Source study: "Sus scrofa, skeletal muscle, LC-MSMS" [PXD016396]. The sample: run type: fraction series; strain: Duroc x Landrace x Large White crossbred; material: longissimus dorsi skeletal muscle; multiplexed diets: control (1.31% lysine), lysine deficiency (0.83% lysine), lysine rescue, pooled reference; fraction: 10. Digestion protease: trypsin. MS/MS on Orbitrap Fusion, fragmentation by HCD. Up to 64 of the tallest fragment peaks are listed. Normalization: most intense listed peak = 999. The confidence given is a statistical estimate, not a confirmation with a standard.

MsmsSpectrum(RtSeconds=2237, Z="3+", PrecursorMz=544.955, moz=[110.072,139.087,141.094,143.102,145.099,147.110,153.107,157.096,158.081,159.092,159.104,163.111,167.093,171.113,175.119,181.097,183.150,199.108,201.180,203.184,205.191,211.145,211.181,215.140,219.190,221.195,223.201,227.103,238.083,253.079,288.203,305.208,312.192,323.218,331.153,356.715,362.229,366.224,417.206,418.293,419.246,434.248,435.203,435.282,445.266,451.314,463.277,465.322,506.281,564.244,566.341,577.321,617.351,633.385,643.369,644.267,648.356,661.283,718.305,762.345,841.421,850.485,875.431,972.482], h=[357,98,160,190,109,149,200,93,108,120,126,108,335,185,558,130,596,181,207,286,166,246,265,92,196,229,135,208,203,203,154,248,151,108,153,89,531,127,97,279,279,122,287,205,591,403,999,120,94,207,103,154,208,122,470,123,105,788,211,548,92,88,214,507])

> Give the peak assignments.
y1 175.12
y3 435.20
y4 564.24
y5²⁺ 331.15
y6 762.35
y7 875.43
y8 972.48
b1 362.23
b2 463.28
y5-NH3 644.27
b2-H2O 445.27
b4-H2O 643.37
a2 435.28
internal TPI 312.19

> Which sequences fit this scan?
(itraq8)-GTPTPITPEMER
P(correct): 0.99